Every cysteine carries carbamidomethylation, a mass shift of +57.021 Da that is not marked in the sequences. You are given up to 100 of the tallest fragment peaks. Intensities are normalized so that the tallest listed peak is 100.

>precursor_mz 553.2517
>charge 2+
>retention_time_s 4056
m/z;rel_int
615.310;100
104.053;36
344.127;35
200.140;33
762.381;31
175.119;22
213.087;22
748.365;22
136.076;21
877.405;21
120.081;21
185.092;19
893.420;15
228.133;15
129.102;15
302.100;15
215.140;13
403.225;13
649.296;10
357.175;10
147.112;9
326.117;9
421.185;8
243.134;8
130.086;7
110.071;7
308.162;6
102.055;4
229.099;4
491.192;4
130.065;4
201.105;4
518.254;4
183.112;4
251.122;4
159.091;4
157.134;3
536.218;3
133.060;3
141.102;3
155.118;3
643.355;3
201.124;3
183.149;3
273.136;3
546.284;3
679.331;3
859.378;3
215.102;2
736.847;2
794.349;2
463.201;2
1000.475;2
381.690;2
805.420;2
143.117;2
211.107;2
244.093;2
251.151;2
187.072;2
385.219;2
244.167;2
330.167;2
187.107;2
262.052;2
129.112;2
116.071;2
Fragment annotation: 175.119 [y1], 403.225 [y3], 518.254 [y4], 615.310 [y5], 308.162 [y5^2], 762.381 [y6], 381.690 [y6^2], 893.420 [y7], 213.087 [b2], 344.127 [b3], 491.192 [b4], 385.219 [y3-18], 251.122 [y4-17^2], 326.117 [b3-18], 185.092 [a2], 463.201 [a4], 187.107 [int(DV-28)], 201.105 [int(PM-28)], 215.102 [int(DV)], 229.099 [int(PM)], 102.055 [E immonium], 104.053 [M immonium], 120.081 [F immonium], 129.112 [R immonium]
Proposed peptides:
#1 DPMFPDVER: secure, 99%
Theoretical neutral mass: 1104.4910 Da | Precursor mass error: -1.9 ppm | Intensity explained: 56% | Bonds covered: 6 of 8

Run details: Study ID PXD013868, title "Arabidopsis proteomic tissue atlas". Species sampled: Arabidopsis thaliana. Sample conditions: strain: Columbia-0; genotype: wild type. The proteins underwent trypsin digestion. Acquired on Q Exactive HF with HCD.